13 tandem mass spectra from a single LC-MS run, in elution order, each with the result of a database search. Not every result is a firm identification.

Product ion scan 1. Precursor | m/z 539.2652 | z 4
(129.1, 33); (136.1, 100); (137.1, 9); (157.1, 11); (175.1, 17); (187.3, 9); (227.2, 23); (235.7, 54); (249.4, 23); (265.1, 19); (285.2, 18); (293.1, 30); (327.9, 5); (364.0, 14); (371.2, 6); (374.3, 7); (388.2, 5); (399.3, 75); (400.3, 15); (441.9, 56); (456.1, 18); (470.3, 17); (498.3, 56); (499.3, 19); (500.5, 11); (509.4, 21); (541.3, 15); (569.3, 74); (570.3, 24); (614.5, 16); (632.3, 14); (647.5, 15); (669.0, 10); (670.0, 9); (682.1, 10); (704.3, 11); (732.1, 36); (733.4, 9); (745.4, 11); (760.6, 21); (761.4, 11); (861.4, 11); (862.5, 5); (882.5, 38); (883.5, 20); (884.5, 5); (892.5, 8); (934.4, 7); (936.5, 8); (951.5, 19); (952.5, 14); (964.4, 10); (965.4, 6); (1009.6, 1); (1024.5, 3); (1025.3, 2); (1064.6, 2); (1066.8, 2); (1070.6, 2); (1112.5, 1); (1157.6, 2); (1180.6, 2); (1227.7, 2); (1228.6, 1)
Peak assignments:
y1 +R 175.1
y3 +AK 374.3
y5 +EE 632.3
y6 +L 745.4
y7 +H 882.5
y7(2+) 441.9
y8(2+) +C[+31.9898] 509.4
y10(2+) +YL 647.5
b3 +RQN 399.3
b4 +V 498.3
b7 +AYE 861.4
b8 +Y 1024.5
y1-H2O 157.1
a1 129.1
a3 371.2
a4 470.3
a5 541.3
b2 or y2-H2O 285.2
b5 or b9(2+) 569.3
imm(Y) 136.1
b3 isotope 400.3
b4 isotope 499.3
b7 isotope 862.5
y7 isotope 883.5
b8 isotope 1025.3
Top candidate: RQNVAYEYLC[+31.9898]HLEEAKR, low

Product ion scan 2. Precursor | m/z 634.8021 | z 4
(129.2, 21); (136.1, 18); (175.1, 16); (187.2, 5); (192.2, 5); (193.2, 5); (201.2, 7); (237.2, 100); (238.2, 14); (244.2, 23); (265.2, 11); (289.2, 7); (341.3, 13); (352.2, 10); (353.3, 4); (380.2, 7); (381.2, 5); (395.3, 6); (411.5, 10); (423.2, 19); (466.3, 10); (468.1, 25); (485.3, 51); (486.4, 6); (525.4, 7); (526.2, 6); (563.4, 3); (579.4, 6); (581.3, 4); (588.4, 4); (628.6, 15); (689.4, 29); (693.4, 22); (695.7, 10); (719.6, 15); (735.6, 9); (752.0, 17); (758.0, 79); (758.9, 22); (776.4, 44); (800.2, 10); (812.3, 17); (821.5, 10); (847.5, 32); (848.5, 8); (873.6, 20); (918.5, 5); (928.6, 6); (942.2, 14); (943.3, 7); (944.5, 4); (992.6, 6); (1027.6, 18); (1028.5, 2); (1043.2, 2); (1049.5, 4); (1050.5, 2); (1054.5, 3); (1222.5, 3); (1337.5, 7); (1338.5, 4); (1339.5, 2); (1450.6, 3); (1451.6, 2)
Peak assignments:
y1 +R 175.1
y3 +YK 466.3
y4 +I 579.4
y5 +N 693.4
y6 +K 821.5
y6(2+) 411.5
y7(2+) +I 468.1
y8(2+) +D 525.4
y12(2+) 735.6
y13(2+) +E 800.2
y14(2+) +F 873.6
y15(2+) +H 942.2
y15(3+) 628.6
y16(2+) +T 992.6
y17(2+) +T 1043.2
y17(3+) 695.7
y18(3+) +A 719.6
y19(3+) +D 758.0
y20(3+) +Y 812.3
b2 +TY 265.2
b3 +D 380.2
a2 237.2
a3 352.2
a4 or y10(3+) 423.2
imm(Y) 136.1
Top candidate: TYDATTHFETTCDDIKNIYKR selected as M+1, fairly high

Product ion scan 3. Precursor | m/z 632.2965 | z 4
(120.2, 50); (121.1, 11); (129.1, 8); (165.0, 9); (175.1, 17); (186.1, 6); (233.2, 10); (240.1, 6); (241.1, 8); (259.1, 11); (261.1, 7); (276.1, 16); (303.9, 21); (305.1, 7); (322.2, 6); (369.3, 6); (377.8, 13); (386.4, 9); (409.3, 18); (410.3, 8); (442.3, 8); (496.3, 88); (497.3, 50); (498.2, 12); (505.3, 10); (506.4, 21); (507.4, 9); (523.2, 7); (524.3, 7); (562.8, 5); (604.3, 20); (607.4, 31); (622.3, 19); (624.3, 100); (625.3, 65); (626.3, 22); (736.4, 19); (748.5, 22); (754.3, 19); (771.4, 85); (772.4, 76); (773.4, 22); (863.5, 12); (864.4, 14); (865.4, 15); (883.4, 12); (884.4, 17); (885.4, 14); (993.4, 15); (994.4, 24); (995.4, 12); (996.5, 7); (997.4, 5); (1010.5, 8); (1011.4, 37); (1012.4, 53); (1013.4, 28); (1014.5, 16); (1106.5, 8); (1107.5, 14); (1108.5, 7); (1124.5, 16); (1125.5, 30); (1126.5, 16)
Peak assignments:
y2 +EK 276.1
y8 1011.4
y14(2+) 864.4
b3 +AAD[Dehydrated] 240.1
y1-H2O 129.1
y2-NH3 259.1
y8-NH3 994.4
y12-H2O(2+) 748.5
b9-NH3 883.4
a6 496.3
a7 624.3
a8 771.4
imm(F) 120.2
y8-NH3 isotope 995.4
Top candidate: AAD[Dehydrated]AVNKM[Oxidation]TIKMNESDAWFEEK, low; alternatively AAD[Dehydrated]AVNKMTIKM[Oxidation]NESDAWFEEK, very low
Positional isomers that this scan does not fully resolve.

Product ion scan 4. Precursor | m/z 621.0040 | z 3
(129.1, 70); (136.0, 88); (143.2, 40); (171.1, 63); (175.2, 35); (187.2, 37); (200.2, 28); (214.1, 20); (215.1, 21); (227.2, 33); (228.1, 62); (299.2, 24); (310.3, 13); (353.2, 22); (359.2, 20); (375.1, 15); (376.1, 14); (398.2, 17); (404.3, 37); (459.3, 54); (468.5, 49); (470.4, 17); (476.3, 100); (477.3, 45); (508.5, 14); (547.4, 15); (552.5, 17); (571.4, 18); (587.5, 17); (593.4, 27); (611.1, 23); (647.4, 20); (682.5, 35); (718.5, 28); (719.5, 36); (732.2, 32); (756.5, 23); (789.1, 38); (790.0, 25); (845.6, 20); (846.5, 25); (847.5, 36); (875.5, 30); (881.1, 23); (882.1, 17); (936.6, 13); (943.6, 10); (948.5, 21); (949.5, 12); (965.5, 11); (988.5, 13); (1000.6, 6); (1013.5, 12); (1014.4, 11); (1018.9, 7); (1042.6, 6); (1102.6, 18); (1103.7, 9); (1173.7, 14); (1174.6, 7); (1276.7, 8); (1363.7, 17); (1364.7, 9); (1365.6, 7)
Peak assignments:
y4 404.3
y6 +KD 647.4
y8 +LD 875.5
y9 +L 988.5
y10 +N 1102.6
y11 +A 1173.7
y11(2+) 587.5
y12 +C 1276.7
y13 +S 1363.7
y13(2+) 682.5
y14(2+) +V 732.2
y15(2+) +N 789.1
y16(2+) +L 845.6
y17(2+) +A 881.1
b2 +VA 171.1
b4 +LN 398.2
y1-H2O 129.1
a2 143.2
y10 isotope 1103.7
y11 isotope 1174.6
y13 isotope 1364.7
Top candidate: VALNVSCANLLDKDIGSK selected as M+1, fairly high

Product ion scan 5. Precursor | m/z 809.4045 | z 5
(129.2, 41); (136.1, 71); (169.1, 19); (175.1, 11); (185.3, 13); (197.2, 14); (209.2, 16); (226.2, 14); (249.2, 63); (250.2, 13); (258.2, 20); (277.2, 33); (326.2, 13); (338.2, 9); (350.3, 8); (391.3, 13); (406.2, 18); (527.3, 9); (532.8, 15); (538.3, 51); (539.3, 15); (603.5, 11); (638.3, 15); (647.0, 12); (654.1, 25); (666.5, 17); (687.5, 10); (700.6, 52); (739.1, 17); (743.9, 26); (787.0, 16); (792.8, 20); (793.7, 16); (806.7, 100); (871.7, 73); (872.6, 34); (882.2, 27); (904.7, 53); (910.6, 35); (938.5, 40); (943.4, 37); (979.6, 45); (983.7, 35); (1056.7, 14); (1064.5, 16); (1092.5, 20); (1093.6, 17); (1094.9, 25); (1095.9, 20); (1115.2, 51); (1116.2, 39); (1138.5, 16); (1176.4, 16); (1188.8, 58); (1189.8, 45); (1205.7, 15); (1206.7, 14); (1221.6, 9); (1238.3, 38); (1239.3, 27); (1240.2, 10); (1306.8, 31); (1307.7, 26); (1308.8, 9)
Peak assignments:
y1 +R 175.1
y2 +Y 338.2
y3(2+) +I 226.2
y4 +S 538.3
y5 +K 666.5
y6(2+) +D 391.3
y7 +E 910.6
y9 +PG 1064.5
y9(2+) 532.8
y20(2+) 1115.2
y20(3+) 743.9
y21(2+) +F 1188.8
y22(2+) +V 1238.3
y23(2+) +H 1306.8
y23(3+) 871.7
y28(3+) 1056.7
b2 +LY 277.2
b3 +E 406.2
b9 1092.5
b10 +L 1205.7
b10(2+) 603.5
a2 249.2
imm(Y) 136.1
y4 isotope 539.3
b9 isotope 1093.6
b10 isotope 1206.7
Top candidate: LYELNKDSELLIHVFPCVPE[-18.0106]RPGM[+15.9949]PCPGEDKSIYR, very low

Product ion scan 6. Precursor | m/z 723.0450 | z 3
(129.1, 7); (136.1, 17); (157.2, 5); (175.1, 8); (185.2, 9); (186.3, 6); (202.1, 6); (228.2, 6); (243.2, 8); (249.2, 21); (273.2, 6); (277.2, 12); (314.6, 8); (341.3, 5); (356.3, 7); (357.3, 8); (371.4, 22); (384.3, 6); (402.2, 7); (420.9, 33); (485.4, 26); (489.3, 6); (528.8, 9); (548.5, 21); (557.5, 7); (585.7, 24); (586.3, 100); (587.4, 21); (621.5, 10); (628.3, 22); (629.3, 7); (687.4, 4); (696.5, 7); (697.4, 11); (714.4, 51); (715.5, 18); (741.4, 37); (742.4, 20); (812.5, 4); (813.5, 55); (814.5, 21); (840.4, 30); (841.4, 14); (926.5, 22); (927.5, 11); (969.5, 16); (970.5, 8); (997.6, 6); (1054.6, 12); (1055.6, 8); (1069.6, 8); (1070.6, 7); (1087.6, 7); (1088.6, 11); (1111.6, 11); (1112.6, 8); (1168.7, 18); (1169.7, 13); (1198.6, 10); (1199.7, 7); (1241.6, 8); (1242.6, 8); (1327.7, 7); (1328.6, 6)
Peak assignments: none made
Top candidate: unidentified

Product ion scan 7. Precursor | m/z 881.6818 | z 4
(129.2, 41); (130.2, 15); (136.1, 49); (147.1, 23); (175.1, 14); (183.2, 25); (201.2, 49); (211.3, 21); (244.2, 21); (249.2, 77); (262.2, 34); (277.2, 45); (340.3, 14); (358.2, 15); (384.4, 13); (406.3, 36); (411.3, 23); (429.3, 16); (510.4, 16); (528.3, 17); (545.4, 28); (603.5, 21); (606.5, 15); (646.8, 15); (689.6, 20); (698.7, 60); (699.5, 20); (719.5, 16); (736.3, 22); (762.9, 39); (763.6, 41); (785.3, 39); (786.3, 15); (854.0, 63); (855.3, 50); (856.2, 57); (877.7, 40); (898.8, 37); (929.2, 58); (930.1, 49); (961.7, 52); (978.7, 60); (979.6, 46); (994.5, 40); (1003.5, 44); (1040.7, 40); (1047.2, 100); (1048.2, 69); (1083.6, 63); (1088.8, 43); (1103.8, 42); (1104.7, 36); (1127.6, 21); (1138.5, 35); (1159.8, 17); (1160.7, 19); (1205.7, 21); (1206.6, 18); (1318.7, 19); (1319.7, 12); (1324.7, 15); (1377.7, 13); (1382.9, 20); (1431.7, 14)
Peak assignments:
y1 +K 147.1
y2 +D 262.2
y5 +PGE 545.4
y16(2+) 855.3
y17(2+) +F 929.2
y18(2+) +V 978.7
y19(2+) +H 1047.2
y19(3+) 698.7
y20(2+) +I 1103.8
y20(3+) 736.3
y24(2+) 1324.7
y29(3+) 1083.6
b2 +LY 277.2
b3 +E 406.3
b10 1205.7
b10(2+) 603.5
b11 +L 1318.7
b12 +I 1431.7
b13(2+) +H 785.3
y1-H2O 129.2
y2-H2O 244.2
y5-NH3 528.3
a2 249.2
imm(Y) 136.1
b10 isotope 1206.6
b11 isotope 1319.7
Top candidate: LYELNKDSELLIHVFPCVPE[-18.0106]RPGM[+15.9949]PCPGEDK, very low

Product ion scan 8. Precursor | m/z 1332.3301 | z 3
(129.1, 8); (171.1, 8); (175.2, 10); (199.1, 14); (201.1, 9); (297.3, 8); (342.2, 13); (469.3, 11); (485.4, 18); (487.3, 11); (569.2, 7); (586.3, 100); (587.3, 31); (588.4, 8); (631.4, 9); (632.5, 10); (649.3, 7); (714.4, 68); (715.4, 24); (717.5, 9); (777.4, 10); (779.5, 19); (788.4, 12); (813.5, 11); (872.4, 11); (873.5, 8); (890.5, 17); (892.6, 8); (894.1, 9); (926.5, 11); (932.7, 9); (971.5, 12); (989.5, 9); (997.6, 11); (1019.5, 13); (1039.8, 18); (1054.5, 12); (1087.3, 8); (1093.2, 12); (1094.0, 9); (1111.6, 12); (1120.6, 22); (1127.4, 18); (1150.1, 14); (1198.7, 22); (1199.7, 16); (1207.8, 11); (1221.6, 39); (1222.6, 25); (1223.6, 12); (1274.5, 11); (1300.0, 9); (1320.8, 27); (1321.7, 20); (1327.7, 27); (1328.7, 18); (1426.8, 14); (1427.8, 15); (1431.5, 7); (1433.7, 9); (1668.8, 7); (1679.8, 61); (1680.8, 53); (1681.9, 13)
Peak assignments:
y5 487.3
y6 +T 588.4
y7 +E 717.5
y8 +A 788.4
y10 +CQ 1019.5
y11 +T 1120.6
y12 +T 1221.6
y13 +V 1320.8
y14 +L 1433.7
b2 +VV 199.1
b5 +GQT 485.4
b6 +T 586.3
b7(2+) +P 342.2
y1-H2O 129.1
y5-H2O 469.3
b6-NH3 569.2
b23-H2O(2+) 1207.8
a2 171.1
b6 isotope 587.3
y12 isotope 1222.6
y13 isotope 1321.7
Top candidate: VVGQTTPESFEKAPQVTESIESSELVTTCQAETLAGVK selected as M+1, very low; alternatively VVGQTTPESFEKAPQ[+0.9840]VTESIESSELVTTCQAETLAGVK, very low; alternatively VVGQ[+0.9840]TTPESFEKAPQVTESIESSELVTTCQAETLAGVK, very low

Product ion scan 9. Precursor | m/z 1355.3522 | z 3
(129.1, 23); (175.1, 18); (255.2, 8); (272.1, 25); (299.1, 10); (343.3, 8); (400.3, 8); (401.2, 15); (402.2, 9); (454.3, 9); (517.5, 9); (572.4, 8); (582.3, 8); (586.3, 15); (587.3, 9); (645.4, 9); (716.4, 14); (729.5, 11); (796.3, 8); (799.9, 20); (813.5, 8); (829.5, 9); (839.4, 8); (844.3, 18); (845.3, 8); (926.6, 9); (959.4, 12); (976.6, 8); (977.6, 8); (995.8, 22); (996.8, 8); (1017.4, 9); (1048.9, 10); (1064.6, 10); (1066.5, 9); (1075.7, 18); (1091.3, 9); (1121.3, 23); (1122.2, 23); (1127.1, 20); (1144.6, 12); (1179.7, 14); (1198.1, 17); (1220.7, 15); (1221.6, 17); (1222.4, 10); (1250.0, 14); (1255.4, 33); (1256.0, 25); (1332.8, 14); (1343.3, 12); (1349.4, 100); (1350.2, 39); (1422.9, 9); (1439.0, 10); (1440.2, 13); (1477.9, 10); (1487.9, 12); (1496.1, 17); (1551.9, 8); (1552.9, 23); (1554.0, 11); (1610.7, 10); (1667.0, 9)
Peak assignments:
y1 +R 175.1
y5 645.4
y6 +A 716.4
y7 +L 829.5
y8 +F 976.6
y11 +LNE 1332.8
y18(2+) 1064.6
y19(2+) +L 1121.3
y25(2+) 1439.0
y26(2+) +N 1496.1
y32(3+) 1221.6
y33(3+) +T 1255.4
b3 +WIT 401.2
b6 +AKE 729.5
b7 +D 844.3
b8 +D 959.4
b4-H2O 454.3
b5-H2O 582.3
a2 272.1
b7 isotope 845.3
Top candidate: WITAKEDDLNSFNATDLKDLSSHQLNEFLAQTLQR selected as M+2, medium; alternatively WITAKEDDLNSFN[Deamidated]ATDLKDLSSHQLNEFLAQTLQR selected as M+1, very low; alternatively WITAKEDDLN[Deamidated]SFNATDLKDLSSHQLNEFLAQTLQR selected as M+1, very low
Either deamidation, or the instrument picked a heavier isotope.

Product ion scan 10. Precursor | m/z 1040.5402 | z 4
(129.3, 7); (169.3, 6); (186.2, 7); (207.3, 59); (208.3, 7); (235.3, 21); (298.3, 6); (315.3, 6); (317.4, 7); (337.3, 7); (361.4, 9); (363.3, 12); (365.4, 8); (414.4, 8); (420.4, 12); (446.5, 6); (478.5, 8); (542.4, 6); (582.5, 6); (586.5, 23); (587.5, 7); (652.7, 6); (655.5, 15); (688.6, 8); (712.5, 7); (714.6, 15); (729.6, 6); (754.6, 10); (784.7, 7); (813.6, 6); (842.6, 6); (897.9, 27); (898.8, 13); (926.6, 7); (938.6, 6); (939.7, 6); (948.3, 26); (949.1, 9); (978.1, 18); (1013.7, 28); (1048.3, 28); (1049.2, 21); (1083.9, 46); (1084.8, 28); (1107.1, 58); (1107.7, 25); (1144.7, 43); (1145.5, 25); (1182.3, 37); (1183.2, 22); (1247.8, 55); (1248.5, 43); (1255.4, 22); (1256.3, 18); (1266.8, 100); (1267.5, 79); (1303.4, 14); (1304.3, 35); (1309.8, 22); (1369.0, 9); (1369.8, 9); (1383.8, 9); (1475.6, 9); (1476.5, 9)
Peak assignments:
y3 +GIK 317.4
y4 +E 446.5
y6 +IE 688.6
y9 +PID 1013.7
y12 +IKE 1383.8
y14(2+) +AI 784.7
y16(2+) +PE 897.9
y19(2+) +AE[Methyl]S 1048.3
y20(2+) +A 1083.9
y23(2+) +EDV 1255.4
y25(2+) +NI 1369.0
y28(2+) +GGV 1475.6
y32(3+) 1107.1
y33(3+) +I 1144.7
y34(3+) +L 1182.3
y36(3+) +PV 1247.8
y37(3+) +G 1266.8
b2 +SF 235.3
b3 +Q 363.3
b4 +G 420.4
b7 +PVL 729.6
b7(2+) 365.4
b8 +I 842.6
b13 1267.5
b19(2+) 948.3
y1-H2O 129.3
a2 207.3
Top candidate: SFQGPVLIGSSHGGVNIEDVAAE[Methyl]SPEAIIKEPIDIEEGIK, low; alternatively SFQGPVLIGSSHGGVNIEDVAAESPE[Methyl]AIIKEPIDIEEGIK, very low; alternatively SFQGPVLIGSSHGGVNIEDVAAESPEAIIK[Methyl]EPIDIEEGIK, very low; alternatively SFQGPVLIGSSHGGVNIEDVAAESPEAIIKE[Methyl]PIDIEEGIK, very low
Positional isomers that this scan does not fully resolve.

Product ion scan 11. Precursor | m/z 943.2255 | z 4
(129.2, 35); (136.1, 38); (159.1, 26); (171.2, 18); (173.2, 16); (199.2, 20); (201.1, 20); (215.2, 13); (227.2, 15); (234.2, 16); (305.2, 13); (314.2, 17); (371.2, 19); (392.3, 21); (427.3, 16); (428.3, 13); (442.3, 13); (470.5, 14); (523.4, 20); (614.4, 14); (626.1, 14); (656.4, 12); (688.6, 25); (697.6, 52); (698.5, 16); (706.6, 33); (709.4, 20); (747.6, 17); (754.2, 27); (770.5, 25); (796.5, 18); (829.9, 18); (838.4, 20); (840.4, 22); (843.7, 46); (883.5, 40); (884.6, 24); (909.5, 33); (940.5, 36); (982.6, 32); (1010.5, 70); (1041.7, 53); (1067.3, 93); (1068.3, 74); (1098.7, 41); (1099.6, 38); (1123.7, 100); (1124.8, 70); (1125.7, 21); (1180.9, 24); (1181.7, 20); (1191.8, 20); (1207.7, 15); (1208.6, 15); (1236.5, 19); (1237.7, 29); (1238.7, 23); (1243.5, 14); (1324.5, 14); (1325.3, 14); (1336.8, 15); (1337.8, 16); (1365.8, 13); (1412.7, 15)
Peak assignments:
y2 +SK 234.2
y3 +A 305.2
y4 +S 392.3
y20(2+) 1067.3
y21(2+) +I 1123.7
y23(2+) +DL 1237.7
y25(2+) +PT 1336.8
b2 +VT 201.1
b3 +I 314.2
b6 +RGE 656.4
b7 +N 770.5
b8 +L 883.5
b9 +G 940.5
b10 +T 1041.7
b11 +G 1098.7
b14(2+) +PTD 706.6
b26(2+) 1325.3
y1-H2O 129.2
a2 173.2
b8(2+) or a4 442.3
imm(W) 159.1
b8 isotope 884.6
Top candidate: VTIRGENLGTGPTDLIGLTICGHNCLLT[-18.0106]AEWM[+15.9949]SASK, very low; alternatively VTIRGENLGTGPTDLIGLTICGH[+15.9949]NCLLT[-18.0106]AEWMSASK, very low; alternatively VTIRGENLGTGPTDLIGLTICGHNCLLTAE[-18.0106]WM[+15.9949]SASK, very low
Positional isomers that this scan does not fully resolve.

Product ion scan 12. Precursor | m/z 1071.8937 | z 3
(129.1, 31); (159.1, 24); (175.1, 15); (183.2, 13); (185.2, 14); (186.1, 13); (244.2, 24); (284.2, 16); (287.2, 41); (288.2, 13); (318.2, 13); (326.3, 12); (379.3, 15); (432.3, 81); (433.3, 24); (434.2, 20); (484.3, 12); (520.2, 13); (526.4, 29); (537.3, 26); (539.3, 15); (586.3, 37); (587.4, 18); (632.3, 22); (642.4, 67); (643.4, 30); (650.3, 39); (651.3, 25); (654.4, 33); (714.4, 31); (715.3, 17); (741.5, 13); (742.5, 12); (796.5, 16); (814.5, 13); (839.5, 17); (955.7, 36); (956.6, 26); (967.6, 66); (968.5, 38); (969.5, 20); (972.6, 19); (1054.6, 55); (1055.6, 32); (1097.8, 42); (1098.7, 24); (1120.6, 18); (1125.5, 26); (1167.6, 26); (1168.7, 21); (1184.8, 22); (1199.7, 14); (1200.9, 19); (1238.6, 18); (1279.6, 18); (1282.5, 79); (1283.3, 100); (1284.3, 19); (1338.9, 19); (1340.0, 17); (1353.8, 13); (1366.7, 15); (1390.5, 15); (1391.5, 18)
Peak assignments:
y4 432.3
y6 +PL 642.4
y7 +V 741.5
y9 +PE 967.6
y9(2+) 484.3
y10 +S 1054.6
y11 +L 1167.6
y13 +SV 1353.8
y22(2+) 1184.8
y24(2+) +PV 1282.5
b2 +TG 159.1
b3 +Q 287.2
b5 +FC 537.3
b6 +L 650.3
y1-H2O 129.1
y3-NH3 318.2
b5-NH3 520.2
b6-H2O 632.3
y4 isotope 433.3
y6 isotope 643.4
y9 isotope 968.5
y10 isotope 1055.6
y11 isotope 1168.7
Top candidate: TGQFCLPVSLEKPPQ[+0.9840]AYSVLSPEVPLPGMK, low; alternatively TGQFCLPVSLEKPPQAYSVLSPEVPLPGMK selected as M+1, very low
Either deamidation, or the instrument picked a heavier isotope.

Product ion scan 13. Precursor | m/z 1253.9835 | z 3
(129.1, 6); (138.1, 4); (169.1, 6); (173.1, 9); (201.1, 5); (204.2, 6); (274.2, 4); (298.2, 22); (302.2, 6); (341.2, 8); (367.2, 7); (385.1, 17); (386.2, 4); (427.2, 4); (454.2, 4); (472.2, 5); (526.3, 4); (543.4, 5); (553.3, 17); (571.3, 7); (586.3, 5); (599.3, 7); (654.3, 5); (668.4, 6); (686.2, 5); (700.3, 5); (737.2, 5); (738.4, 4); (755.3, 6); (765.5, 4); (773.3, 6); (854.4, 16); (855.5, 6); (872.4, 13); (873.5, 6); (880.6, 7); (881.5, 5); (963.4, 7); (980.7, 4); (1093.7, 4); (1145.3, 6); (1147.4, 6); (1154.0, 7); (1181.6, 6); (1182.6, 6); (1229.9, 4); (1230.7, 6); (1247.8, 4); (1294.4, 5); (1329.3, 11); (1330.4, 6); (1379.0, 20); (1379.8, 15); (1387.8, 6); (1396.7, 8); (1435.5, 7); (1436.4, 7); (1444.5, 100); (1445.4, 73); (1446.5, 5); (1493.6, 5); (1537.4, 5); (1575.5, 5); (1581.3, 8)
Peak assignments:
y5 526.3
y27(2+) 1444.5
y29(2+) +SV 1537.4
y30(2+) +S 1581.3
b2 +TA 173.1
b6 599.3
b7 +S 686.2
b8 +S 773.3
b9 +V 872.4
b7-H2O 668.4
b8-H2O 755.3
b9-H2O 854.4
a3 274.2
a6 571.3
b9-H2O isotope 855.5
b9 isotope 873.5
Top candidate: TAEPAESSVPPVTSIGIDNLGLKLEENLQETHSAVL selected as M+1, low

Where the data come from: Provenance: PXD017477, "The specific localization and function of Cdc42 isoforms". The sample is from Homo sapiens. Recorded for this sample: strain: HEK; material: cell lysate; extract: GFP-Trap immunoprecipitation, on-bead trypsin/LysC digest; time: 2 days after transfection. The digestion used trypsin. Tandem mass spectra were obtained on Orbitrap Fusion by means of HCD fragmentation. The fragment scans are low resolution (about ±0.5 m/z).